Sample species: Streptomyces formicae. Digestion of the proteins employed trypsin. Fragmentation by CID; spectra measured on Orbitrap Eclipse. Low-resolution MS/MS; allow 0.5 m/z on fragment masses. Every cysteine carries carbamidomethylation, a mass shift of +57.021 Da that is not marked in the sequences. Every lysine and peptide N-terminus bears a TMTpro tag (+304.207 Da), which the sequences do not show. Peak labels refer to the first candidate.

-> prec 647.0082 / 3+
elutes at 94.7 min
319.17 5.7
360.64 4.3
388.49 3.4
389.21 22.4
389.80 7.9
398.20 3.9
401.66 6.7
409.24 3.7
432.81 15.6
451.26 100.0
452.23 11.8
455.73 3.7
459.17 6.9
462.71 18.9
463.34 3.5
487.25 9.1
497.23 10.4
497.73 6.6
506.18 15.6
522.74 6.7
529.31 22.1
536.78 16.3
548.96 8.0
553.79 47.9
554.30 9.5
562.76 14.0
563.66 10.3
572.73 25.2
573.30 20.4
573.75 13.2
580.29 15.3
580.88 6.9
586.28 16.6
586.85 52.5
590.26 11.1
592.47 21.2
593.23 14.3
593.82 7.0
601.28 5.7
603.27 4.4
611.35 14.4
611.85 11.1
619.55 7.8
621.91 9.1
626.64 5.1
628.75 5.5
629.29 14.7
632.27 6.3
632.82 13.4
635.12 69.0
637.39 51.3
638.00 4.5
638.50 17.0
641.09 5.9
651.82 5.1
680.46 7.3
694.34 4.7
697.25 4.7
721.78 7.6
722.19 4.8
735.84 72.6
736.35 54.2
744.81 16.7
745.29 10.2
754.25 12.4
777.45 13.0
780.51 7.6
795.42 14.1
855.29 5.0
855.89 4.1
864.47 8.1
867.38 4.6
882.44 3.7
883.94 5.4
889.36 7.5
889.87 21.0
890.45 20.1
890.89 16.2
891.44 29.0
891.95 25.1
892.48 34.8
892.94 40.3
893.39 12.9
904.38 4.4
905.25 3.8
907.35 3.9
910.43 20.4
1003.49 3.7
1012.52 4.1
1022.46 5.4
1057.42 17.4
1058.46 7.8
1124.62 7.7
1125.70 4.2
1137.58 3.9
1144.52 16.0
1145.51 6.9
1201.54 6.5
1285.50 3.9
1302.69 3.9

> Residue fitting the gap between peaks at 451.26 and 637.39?
The separation is 186.13, consistent with tryptophan (W) at residue mass 186.08.

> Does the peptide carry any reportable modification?
No modification to report.

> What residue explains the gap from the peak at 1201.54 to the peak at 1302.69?
The difference is 101.15, which corresponds to threonine (T), residue mass 101.05.

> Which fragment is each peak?
- y1, 451.26
- y2, 637.39
- y5, 882.44
- b3, 680.46
- b5, 910.43
- b5++, 455.73
- b6, 1057.42
- b6++, 529.31
- b8, 1201.54
- b8++, 601.28
- b9, 1302.69
- b9++, 651.82
- b10++, 744.81
- b5-H2O, 892.48
- b8-H2O++, 592.47
- b10-H2O++, 735.84
- y7++ or b7++, 572.73
- y4-H2O or b4-H2O, 777.45
- y4 or b4, 795.42
- y7 or b7, 1144.52
- y1 isotope, 452.23
- b6 isotope, 1058.46

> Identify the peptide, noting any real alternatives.
DIFDDFSGTWK (confident, 99%)

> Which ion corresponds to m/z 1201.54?
The signal at m/z 1201.54 is annotated b8: the first 8 residues (DIFDDFSG), charge 1+.

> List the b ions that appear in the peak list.
b3, b5, b6, b8, b9 and b10.